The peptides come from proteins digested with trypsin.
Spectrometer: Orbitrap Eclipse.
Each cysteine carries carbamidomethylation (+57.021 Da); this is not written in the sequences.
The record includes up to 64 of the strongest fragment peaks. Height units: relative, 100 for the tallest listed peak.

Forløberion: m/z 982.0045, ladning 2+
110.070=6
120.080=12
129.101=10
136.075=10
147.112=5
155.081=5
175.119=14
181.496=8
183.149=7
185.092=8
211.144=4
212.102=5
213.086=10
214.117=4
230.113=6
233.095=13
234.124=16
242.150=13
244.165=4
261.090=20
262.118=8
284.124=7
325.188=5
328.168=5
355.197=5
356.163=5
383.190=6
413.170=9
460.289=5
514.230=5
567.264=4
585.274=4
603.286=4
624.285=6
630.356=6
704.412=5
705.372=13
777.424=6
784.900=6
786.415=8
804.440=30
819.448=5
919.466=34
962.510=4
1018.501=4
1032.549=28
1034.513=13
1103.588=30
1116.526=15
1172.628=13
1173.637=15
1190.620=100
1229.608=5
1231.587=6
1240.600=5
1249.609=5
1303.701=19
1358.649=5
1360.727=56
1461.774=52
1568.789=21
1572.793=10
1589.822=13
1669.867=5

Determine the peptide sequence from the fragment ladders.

The precursor ion at m/z 982.0045 carries charge 2+, so its neutral mass is 1961.994 Da.

y series read C-terminus first; origin at water plus a proton (19.018):
y1 175.119: +156.101 = R
y ion 460.289: +285.170 = a stretch of undetermined residues
y ion 705.372: +245.083 = a gap (could be M + N, in either order)
y ion 804.440: +99.068 = V
y ion 919.466: +115.026 = D
y ion 1032.549: +113.083 = L/I
y ion 1103.588: +71.039 = A
y ion 1190.620: +87.032 = S
y ion 1303.701: +113.081 = L/I
y ion 1360.727: +57.026 = G
y ion 1461.774: +101.047 = T
y ion 1589.822: +128.048 = Q
Taking the last y ion from MH+ leaves 373.18 = a stretch of undetermined residues

Series: b; read from: N-terminus; start: a proton (1.007):
b2 261.090: +260.083 = a gap (could be E + M, in either order)
b ion 603.286: +342.196 = a gap (could be R + W, in either order)

Joining the ladders at b 261.090 and y 1589.822: 113.10 = L/I

Combined: {260.083}LQTGLSALDV{245.083}{285.170}R. These steps give only the mass of each gap. L is written for L/I.

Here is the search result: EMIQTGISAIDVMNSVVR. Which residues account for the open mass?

260.083 = EM (calculated 260.083)
245.083 = MN (calculated 245.083)
285.170 = SVV (calculated 285.169)
Peptide mass: 1961.991 Da (calculated).

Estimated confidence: 0.99
Interpreted peaks: 175.119 = y1, 460.289 = y4, 705.372 = y6, 804.440 = y7, 919.466 = y8, 1032.549 = y9, 1103.588 = y10, 1190.620 = y11, 1303.701 = y12, 1360.727 = y13, 1461.774 = y14, 1589.822 = y15, 261.090 = b2, 603.286 = b5, 1572.793 = y15-NH3, 356.163 = b3-H2O, 585.274 = b5-H2O, 233.095 = a2, 212.102 = QT-H2O internal, 230.113 = QT internal, 242.150 = IQ internal